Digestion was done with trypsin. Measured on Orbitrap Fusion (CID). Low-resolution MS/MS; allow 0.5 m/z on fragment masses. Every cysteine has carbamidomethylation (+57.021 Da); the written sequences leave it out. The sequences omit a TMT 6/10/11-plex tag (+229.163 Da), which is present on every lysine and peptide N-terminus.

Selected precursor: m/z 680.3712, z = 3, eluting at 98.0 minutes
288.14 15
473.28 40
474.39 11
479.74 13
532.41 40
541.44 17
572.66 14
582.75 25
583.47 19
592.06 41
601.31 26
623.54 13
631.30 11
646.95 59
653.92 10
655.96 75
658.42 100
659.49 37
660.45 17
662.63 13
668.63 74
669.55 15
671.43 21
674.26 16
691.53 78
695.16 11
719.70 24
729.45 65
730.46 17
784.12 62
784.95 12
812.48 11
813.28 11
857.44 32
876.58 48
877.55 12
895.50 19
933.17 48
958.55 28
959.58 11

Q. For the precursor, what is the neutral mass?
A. 2038.092 Da, where the mass equals 3 times (m/z − 1.00728).

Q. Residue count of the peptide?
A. 17 residues in total.

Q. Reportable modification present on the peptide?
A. Negative.

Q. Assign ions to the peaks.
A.
658.42  y6
691.53  b11^2
655.96  b10^2
729.45  y7
784.12  b13^2
646.95  b10-18^2
876.58  b15^2
933.17  b16^2
592.06  b9^2
532.41  b8-18^2
473.28  y4
659.49  y6 iso1
857.44  y8
958.55  y9
601.31  y5
671.43  y13-18^2
895.50  b7
730.46  y7 iso1
541.44  b8^2
288.14  y2
572.66  y10^2
479.74  y9^2
623.54  y11^2
959.58  y9 iso1
812.48  b14^2
474.39  y4 iso1

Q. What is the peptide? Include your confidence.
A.
#1 HLLSGGTWTQAGQGQLR | near certain, 99%

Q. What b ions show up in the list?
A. b7, b8, b9, b10, b11, b13, b14, b15 and b16.

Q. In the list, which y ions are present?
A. y2, y4, y5, y6, y7, y8, y9, y10 and y11.

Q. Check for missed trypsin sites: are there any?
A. No.

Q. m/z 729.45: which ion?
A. m/z 729.45: y7, the last 7 residues (AGQGQLR), charge 1+.